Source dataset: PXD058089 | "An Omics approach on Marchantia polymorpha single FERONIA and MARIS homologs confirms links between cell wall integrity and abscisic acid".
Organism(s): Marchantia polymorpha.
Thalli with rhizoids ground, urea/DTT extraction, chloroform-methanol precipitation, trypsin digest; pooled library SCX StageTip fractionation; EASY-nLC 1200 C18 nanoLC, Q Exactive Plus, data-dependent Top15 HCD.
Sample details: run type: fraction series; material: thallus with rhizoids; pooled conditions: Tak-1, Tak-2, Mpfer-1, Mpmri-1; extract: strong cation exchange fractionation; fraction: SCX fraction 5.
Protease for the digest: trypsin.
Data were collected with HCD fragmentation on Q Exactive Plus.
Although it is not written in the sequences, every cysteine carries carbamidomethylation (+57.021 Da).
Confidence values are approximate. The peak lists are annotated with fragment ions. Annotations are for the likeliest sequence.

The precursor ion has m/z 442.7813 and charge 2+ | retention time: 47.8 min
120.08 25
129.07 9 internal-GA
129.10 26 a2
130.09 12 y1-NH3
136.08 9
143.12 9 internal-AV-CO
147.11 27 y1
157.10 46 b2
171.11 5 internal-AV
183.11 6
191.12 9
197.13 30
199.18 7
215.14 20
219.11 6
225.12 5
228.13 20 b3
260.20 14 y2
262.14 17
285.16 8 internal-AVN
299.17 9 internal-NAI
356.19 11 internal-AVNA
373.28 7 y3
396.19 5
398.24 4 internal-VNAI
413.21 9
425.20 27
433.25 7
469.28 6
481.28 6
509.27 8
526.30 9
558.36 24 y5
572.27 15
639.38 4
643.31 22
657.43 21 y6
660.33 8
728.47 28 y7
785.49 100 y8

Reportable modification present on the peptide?
No, none.

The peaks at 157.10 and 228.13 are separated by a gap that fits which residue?
Gap: 71.03 | Match: alanine (A) | Residue mass: 71.04

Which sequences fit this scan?
VGAVNAIIK
Match probability: 99%
Next best: none

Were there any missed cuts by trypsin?
None.

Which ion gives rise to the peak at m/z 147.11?
The peak at m/z 147.11 comes from y1, that is, the last residue (K), charge 1+.